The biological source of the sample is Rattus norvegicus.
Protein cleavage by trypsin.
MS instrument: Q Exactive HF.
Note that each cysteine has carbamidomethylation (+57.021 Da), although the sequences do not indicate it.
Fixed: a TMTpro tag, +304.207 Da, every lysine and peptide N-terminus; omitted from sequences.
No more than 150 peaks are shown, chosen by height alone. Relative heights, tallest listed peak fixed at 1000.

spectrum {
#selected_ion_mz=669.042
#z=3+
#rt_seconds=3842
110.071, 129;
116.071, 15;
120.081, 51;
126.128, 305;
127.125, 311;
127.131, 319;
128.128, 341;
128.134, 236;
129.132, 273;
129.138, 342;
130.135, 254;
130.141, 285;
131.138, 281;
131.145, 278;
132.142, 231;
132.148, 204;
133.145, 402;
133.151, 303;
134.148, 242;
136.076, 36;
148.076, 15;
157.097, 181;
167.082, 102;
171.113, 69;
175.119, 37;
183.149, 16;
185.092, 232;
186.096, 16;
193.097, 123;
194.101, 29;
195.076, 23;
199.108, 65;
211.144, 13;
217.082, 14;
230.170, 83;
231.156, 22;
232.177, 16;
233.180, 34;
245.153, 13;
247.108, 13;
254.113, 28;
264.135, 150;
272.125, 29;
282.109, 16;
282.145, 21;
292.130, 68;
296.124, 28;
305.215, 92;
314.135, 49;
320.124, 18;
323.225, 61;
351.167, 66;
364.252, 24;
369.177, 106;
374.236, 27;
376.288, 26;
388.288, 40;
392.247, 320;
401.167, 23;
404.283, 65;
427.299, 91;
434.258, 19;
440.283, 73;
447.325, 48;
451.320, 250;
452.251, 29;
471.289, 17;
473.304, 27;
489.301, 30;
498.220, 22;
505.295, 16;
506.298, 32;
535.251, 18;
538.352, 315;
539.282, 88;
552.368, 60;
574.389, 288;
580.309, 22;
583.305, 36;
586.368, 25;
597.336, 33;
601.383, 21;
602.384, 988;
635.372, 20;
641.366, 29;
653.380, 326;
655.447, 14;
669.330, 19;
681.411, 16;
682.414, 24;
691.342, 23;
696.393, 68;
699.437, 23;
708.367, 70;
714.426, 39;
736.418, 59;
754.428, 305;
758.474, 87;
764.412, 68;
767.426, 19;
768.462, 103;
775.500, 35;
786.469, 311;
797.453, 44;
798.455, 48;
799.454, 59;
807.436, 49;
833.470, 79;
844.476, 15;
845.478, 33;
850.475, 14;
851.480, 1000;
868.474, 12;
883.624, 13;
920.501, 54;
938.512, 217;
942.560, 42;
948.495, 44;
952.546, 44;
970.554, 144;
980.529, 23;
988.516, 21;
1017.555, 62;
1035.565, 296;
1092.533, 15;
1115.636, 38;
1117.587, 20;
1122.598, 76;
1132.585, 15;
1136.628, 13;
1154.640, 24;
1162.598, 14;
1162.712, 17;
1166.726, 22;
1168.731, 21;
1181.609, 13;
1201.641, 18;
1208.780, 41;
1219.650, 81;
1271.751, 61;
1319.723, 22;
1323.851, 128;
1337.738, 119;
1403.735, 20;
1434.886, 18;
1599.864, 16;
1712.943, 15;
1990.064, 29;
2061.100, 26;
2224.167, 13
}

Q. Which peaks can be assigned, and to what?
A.
451.320	y1 +K
538.352	y2 +S
653.380	y3 +D
754.428	y4 +T
851.480	y5 +P
938.512	y6 +S
1035.565	y7 +P
1122.598	y8 +S
1219.650	y9 +P
1403.735	y11 +PS
807.436	y13++ +PI
392.247	b1 +S
489.301	b2 +P
602.384	b3 +I
699.437	b4 +P
786.469	b5 +S
970.554	b7 +PS
1154.640	b9 +PS
635.372	y3-H2O
736.418	y4-H2O
833.470	y5-H2O
920.501	y6-H2O
1017.555	y7-H2O
1201.641	y9-H2O
471.289	b2-H2O
768.462	b5-H2O
952.546	b7-H2O
1136.628	b9-H2O
364.252	a1
574.389	a3
758.474	a5
942.560	a7
157.097	internal PS-CO
167.082	internal PS-H2O
171.113	internal PT-CO
183.149	internal PI-CO
185.092	internal PS
199.108	internal PT
211.144	internal PI
217.082	internal TD
254.113	internal SPS-H2O
264.135	internal PSP-H2O
272.125	internal SPS
282.145	internal PSP
296.124	internal PTD-H2O
314.135	internal PTD
369.177	internal PSPS
401.167	internal SPTD
498.220	internal PSPTD
305.215	intact tag
126.128	reporter ion
127.125	reporter ion
127.131	reporter ion
128.128	reporter ion
128.134	reporter ion
129.132	reporter ion
129.138	reporter ion
130.135	reporter ion
130.141	reporter ion
131.138	reporter ion
131.145	reporter ion
132.142	reporter ion
132.148	reporter ion
133.145	reporter ion
133.151	reporter ion
134.148	reporter ion
186.096	internal PS iso1

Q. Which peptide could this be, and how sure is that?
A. SPIPSPSPSPTDSK [99%]

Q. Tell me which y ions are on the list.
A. y1, y2, y3, y4, y5, y6, y7, y8, y9, y11 and y13.

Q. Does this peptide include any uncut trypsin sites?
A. Missed cleavages: none.

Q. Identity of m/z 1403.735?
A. m/z 1403.735 = y11; the last 11 residues (PSPSPSPTDSK), charge 1+.